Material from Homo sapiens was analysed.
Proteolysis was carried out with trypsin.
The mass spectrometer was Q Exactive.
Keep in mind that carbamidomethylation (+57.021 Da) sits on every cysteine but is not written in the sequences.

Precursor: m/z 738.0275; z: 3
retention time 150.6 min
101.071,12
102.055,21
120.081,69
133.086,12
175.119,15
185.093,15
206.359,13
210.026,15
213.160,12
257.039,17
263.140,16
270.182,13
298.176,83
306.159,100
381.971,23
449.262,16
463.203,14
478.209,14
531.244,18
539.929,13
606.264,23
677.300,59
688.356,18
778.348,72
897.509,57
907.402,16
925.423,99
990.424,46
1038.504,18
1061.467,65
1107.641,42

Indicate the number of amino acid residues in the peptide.
The peptide is 20 residues long.

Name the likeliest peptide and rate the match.
VPYTDDGLEAIIFTAQGDMR
Reliability: firm
Not ruled out: n/a

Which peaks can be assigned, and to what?
m/z 101.071: imm Q
m/z 102.055: imm E
m/z 120.081: imm F
m/z 175.119: y1
m/z 306.159: y2
m/z 478.209: y4
m/z 606.264: y5
m/z 677.300: y6
m/z 778.348: y7
m/z 907.402: y8-H2O
m/z 925.423: y8
m/z 990.424: b9
m/z 1038.504: y9
m/z 1061.467: b10

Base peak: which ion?
m/z 306.159 is due to y2, that is, the last 2 residues (MR), charge 1+.

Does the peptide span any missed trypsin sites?
No missed cleavages.

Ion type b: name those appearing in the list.
b9 and b10.